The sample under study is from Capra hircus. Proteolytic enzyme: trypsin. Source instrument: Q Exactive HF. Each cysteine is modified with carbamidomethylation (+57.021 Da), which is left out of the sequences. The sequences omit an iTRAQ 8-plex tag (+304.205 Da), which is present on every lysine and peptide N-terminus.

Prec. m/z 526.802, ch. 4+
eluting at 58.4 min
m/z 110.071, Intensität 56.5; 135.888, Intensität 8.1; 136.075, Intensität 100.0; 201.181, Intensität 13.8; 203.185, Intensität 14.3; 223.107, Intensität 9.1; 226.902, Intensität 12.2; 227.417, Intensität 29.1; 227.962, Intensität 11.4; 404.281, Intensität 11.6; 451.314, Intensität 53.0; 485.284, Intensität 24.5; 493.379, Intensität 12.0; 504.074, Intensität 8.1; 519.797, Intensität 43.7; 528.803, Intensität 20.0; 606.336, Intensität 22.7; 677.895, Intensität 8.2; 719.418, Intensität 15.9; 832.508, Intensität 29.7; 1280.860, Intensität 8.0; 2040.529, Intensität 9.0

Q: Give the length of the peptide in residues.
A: 13 residues long.

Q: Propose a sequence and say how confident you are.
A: VSDILHSIFSSYK
ID confidence: 99%
Alternative assignments: -

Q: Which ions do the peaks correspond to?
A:
m/z 110.071: Imm-H
m/z 136.075: Imm-Y
m/z 404.281: b1
m/z 451.314: y1
m/z 485.284: b6 2+
m/z 519.797: b7-H2O 2+
m/z 528.803: b7 2+
m/z 606.336: b3
m/z 719.418: b4
m/z 832.508: b5

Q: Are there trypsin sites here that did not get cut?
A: No, none.

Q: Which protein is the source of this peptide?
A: Importin-5 (IPO5, A0A452F3M1), residues 842 to 854; it is shared, with other genes numbering 6.

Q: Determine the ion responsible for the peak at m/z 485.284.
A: m/z: 485.284 | Ion: b6 2+ | Description: the first 6 residues (VSDILH), charge 2+

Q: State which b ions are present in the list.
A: b1, b3, b4, b5, b6 and b7.